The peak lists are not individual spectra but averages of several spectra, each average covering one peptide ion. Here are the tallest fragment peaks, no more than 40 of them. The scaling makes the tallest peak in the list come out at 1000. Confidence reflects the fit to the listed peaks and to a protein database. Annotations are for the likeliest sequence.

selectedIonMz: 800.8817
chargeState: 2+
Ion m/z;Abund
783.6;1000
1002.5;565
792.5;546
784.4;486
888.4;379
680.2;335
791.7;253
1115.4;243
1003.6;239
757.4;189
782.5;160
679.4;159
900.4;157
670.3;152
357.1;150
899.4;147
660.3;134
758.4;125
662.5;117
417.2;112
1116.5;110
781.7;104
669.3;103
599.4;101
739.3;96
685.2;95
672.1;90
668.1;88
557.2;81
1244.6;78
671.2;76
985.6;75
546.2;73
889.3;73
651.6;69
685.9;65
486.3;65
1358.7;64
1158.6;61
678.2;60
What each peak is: 1002.5 -> y8; 888.4 -> y7; 680.2 -> y11^2; 791.7 -> prec-H2O^2; 1115.4 -> y9; 1003.6 -> y8+i; 757.4 -> y6-NH3; 357.1 -> b3; 660.3 -> y5; 417.2 -> y3; 1116.5 -> y9+i; 599.4 -> b5; 1244.6 -> y10; 985.6 -> y8-NH3; 546.2 -> y4; 889.3 -> y7+i; 486.3 -> b4; 1358.7 -> y11
Best hit: IENELNNNNEELR
Certainty: very strong
PTMs: none
Formula: C64H105N21O27
Monoisotopic mass: 1599.7489 Da
Share of listed intensity explained: 45%
Residues whose order the peaks leave open: I1-E2, E11-R13

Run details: This one is from Plasmodium falciparum. Fragmentation | CID. Fragment masses are of low resolution, good to about 0.5 m/z.